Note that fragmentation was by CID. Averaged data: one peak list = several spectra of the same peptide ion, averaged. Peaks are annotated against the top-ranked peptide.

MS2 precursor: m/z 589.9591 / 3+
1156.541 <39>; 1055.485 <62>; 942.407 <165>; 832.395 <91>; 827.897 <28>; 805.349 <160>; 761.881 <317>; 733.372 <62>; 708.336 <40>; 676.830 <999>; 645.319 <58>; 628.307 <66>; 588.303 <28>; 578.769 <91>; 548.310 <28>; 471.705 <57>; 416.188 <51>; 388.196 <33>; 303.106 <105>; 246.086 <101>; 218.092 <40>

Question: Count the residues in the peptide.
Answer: Residue count: 16.

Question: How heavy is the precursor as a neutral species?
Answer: Taking the proton mass 1.00728 off the m/z and then multiplying by 3 gives 1766.855 Da.

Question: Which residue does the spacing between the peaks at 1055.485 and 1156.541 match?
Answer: gap=101.056; residue=threonine (T); residue mass=101.048

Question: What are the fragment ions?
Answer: 588.303 -> y5, 645.319 -> y6 +G, 805.349 -> y7 +C(+57.02), 942.407 -> y8 +H, 471.705 -> y8++, 1055.485 -> y9 +I, 1156.541 -> y10 +T, 578.769 -> y10++, 628.307 -> y11++ +V, 676.830 -> y12++ +P, 733.372 -> y13++ +I, 761.881 -> y14++ +G, 246.086 -> b2 +NM, 303.106 -> b3 +G, 416.188 -> b4 +I, 218.092 -> a2, 388.196 -> a4, 548.310 -> int PVTIH, 708.336 -> int PVTIHC(+57.02)

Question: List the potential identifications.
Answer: NMGIPVTIHC(+57.02)GEVANR
Est. probability: 0.99

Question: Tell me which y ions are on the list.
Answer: y5, y6, y7, y8, y9, y10, y11, y12, y13 and y14.

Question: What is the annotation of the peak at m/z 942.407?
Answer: For m/z 942.407, the assignment is y8: the last 8 residues (HCGEVANR), charge 1+.

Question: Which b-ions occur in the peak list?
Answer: b2, b3 and b4.